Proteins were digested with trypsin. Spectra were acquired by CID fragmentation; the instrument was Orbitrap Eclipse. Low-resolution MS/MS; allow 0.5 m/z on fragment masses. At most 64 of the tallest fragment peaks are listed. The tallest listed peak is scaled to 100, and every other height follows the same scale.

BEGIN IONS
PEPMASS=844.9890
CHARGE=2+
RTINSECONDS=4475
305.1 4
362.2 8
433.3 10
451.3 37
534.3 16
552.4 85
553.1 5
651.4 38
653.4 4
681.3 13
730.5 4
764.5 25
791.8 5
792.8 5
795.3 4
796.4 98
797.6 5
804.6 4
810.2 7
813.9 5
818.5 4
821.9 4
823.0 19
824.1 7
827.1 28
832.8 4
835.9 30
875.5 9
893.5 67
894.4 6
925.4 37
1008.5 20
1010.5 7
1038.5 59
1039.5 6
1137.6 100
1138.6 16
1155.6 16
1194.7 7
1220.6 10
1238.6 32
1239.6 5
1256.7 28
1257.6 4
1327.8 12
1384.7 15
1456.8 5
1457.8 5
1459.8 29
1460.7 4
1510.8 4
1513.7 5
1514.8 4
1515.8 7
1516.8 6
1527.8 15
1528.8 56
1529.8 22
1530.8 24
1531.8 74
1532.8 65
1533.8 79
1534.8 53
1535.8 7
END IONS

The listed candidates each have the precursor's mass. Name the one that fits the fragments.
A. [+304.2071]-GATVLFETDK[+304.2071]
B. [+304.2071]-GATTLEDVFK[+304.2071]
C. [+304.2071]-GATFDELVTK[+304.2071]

Candidate C, [+304.2071]-GATFDELVTK[+304.2071]. Matched b and y ion counts: 10 for A, 8 for B and 18 for C.

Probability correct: 99%
Peak assignments:
* 362.2 = b1
* 433.3 = b2
* 451.3 = y1
* 534.3 = b3
* 552.4 = y2
* 651.4 = y3
* 653.4 = a4
* 681.3 = b4
* 764.5 = y4
* 796.4 = b5
* 797.6 = b5+i
* 835.9 = prec-18(2+)
* 875.5 = y5-18
* 893.5 = y5
* 894.4 = y5+i
* 925.4 = b6
* 1008.5 = y6
* 1010.5 = a7
* 1038.5 = b7
* 1039.5 = b7+i
* 1137.6 = b8
* 1155.6 = y7
* 1220.6 = b9-18
* 1238.6 = b9
* 1256.7 = y8
* 1257.6 = y8+i
* 1327.8 = y9